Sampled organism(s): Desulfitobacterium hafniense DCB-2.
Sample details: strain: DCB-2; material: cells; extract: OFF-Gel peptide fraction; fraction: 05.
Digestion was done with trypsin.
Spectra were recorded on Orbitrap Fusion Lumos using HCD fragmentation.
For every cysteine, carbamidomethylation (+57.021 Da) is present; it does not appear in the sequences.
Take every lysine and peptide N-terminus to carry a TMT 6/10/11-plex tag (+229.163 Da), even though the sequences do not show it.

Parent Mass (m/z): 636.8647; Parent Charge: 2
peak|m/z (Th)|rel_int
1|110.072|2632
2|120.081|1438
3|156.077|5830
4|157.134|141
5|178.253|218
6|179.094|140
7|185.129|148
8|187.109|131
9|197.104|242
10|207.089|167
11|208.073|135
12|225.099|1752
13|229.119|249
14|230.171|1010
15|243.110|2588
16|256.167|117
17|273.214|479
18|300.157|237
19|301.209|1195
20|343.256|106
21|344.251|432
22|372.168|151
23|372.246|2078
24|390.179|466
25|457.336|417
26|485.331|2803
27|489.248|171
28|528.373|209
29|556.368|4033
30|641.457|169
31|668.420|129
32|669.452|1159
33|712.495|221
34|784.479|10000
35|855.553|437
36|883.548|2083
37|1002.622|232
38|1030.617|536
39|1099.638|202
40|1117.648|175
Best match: AALALDVFSH
P(correct): 0.99
PTMs: only the fixed ones
Chemical formula: C56[13C]4H94N13[15N]O16
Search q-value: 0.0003
Source protein: Acetate kinase (ackA, B8FRT2)
Location: 298-307
Protein's organism: Desulfitobacterium hafniense
Order not fixed by the main ion series: none
Assigned peaks:
110.072  imm. H
120.081  imm. F
156.077  y(1)
157.134  int(AL-CO)
185.129  int(AL)
225.099  y(2)-H2O
229.119  int(LD)
230.171  whole tag
243.110  y(2)
256.167  int(ALA)
273.214  a(1)
300.157  int(ALD)
301.209  b(1)
344.251  a(2)
372.168  y(3)-H2O
372.246  b(2)
390.179  y(3)
457.336  a(3)
485.331  b(3)
489.248  y(4)
528.373  a(4)
556.368  b(4)
641.457  a(5)
669.452  b(5)
784.479  b(6)
855.553  a(7)
883.548  b(7)
1002.622  a(8)
1030.617  b(8)
1099.638  b(9)-H2O
1117.648  b(9)